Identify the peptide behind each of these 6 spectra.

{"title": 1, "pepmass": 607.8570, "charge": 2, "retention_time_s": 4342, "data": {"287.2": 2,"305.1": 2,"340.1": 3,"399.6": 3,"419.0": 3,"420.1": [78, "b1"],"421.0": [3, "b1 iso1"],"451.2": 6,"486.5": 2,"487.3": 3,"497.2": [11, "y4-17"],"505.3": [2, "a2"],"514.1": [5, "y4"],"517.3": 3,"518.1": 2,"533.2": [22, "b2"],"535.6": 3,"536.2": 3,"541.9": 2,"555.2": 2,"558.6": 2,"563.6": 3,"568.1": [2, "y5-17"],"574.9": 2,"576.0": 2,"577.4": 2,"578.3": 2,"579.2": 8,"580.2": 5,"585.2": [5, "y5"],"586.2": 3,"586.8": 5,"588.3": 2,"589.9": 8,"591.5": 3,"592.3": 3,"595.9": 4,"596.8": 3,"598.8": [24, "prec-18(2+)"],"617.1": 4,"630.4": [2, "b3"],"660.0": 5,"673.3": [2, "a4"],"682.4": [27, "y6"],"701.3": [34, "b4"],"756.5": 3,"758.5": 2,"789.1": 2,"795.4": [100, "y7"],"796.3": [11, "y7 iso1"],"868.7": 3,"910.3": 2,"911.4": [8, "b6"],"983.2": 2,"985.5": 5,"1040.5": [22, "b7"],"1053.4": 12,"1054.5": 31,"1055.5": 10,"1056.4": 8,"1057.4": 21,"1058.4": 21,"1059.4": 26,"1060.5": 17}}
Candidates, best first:
1. [+304.2071]-DLPAPIER, 0.99

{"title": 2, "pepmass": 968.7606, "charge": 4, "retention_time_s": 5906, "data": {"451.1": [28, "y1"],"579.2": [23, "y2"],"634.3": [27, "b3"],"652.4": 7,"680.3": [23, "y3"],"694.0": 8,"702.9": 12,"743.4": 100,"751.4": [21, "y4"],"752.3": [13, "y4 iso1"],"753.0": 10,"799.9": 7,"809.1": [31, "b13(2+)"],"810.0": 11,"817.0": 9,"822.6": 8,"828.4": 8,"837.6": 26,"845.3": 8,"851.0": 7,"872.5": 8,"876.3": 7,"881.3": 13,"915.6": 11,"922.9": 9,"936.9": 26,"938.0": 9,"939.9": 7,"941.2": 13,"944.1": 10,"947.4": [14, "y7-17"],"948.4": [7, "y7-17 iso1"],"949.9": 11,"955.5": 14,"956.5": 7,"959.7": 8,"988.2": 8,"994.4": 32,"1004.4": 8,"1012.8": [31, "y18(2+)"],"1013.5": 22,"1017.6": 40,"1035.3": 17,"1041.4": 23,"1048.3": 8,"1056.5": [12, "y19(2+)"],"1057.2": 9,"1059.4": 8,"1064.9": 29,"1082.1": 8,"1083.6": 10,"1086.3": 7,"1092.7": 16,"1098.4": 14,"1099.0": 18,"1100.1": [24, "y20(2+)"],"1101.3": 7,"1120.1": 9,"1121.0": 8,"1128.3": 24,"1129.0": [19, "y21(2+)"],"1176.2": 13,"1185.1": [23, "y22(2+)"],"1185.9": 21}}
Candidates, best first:
1. [+304.2071]-MVVPTQSAQGTVIGSSPQM[+15.9949]SGM[+15.9949]AALAAAAAATQK[+304.2071], 0.90

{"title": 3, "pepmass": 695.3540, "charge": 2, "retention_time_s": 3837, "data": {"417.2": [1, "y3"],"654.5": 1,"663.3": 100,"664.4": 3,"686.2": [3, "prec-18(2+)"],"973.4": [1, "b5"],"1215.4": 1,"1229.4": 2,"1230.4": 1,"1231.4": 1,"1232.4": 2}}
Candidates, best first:
1. [+304.2071]-QYTM[+15.9949]ELER, 0.90

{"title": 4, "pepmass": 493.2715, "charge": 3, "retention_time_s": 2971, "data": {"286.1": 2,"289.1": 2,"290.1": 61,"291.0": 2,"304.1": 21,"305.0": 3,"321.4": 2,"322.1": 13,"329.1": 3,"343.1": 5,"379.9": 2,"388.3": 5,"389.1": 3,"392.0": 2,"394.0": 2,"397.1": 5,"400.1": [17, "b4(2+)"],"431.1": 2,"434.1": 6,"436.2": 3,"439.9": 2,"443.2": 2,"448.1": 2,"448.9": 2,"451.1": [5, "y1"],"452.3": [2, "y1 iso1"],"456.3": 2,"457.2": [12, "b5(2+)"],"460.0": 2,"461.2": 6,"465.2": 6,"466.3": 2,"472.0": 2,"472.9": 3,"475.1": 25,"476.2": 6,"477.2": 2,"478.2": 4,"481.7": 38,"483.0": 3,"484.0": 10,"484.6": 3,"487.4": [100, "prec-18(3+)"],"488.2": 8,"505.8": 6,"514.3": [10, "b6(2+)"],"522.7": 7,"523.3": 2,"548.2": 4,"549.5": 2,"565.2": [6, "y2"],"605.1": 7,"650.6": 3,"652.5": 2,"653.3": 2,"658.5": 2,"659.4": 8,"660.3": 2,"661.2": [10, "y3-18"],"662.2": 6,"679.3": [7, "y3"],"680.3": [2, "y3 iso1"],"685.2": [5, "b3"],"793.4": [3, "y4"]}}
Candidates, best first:
1. [+304.2071]-ENHNNNK[+304.2071], 0.99

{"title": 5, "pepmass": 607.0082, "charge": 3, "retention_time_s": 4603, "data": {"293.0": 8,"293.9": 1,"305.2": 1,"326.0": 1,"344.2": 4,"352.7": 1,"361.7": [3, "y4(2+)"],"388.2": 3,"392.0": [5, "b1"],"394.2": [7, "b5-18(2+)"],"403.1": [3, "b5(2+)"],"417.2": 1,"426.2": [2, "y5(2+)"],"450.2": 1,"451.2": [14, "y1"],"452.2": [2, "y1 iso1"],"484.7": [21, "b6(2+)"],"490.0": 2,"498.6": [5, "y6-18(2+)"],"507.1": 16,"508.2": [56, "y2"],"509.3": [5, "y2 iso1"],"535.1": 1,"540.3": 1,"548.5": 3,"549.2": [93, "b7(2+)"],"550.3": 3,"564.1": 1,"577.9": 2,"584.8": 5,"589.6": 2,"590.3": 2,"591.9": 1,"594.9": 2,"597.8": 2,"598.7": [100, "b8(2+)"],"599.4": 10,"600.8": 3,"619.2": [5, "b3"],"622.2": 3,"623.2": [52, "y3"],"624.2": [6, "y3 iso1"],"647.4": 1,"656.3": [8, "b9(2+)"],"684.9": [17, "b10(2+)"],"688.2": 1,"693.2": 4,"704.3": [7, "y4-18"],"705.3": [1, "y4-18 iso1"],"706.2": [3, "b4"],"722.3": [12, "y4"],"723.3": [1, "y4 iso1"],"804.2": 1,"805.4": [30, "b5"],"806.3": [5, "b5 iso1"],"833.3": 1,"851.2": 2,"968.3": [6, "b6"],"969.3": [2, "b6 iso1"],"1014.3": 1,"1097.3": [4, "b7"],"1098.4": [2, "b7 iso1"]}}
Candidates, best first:
1. [+304.2071]-SNISVYEVDGK[+304.2071], 0.99

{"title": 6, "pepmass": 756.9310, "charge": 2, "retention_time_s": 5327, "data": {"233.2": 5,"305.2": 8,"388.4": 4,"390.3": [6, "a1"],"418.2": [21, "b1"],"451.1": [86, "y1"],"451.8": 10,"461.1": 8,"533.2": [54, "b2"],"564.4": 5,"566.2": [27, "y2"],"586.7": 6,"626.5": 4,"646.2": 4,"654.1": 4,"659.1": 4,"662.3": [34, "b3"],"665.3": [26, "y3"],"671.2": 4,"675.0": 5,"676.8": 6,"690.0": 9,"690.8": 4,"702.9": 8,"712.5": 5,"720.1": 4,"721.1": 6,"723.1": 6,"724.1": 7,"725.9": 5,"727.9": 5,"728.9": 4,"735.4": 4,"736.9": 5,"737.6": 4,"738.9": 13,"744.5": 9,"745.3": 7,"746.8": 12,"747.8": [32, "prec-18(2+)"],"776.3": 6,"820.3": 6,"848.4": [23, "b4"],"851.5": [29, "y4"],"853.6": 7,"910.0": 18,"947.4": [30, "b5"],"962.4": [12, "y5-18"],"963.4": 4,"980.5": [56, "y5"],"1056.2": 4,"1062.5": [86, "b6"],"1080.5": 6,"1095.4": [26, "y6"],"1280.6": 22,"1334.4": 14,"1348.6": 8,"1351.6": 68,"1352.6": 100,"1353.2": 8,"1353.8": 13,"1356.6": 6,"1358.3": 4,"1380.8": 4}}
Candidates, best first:
1. [+304.2071]-LDEWVDK[+304.2071], 0.99

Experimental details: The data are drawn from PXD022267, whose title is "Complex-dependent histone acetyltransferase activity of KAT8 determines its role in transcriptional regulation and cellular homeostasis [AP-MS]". Sample source (organism): Homo sapiens. The study examines how the acetyltransferase KAT8 acts within the NSL and MSL complexes in human cells. For this interactome part, FLAG-tagged NSL complex members (KANSL2, KANSL3, KAT8) were immunoprecipitated from THP-1 cells and compared with parental THP-1 cells, four replicates each, multiplexed with TMTpro. Anti-FLAG M2 immunoprecipitation from THP-1 lysates, on-bead LysC/trypsin digestion, TMTpro 16-plex labelling, high-pH reversed-phase fractionation into superfractions; nanoAcquity UPLC, 50 cm EasySpray column, Orbitrap Fusion Lumos SPS-MS3. Experimental condition: strain: THP-1; material: cells, anti-FLAG immunoprecipitate; treatment: anti-FLAG pull-down; mixed bait: parental, FLAG-KANSL2, FLAG-KANSL3, FLAG-KAT8. Digestion of the proteins employed trypsin. Spectra were recorded on Orbitrap Fusion Lumos using CID fragmentation. The fragment scans are low resolution (about ±0.5 m/z).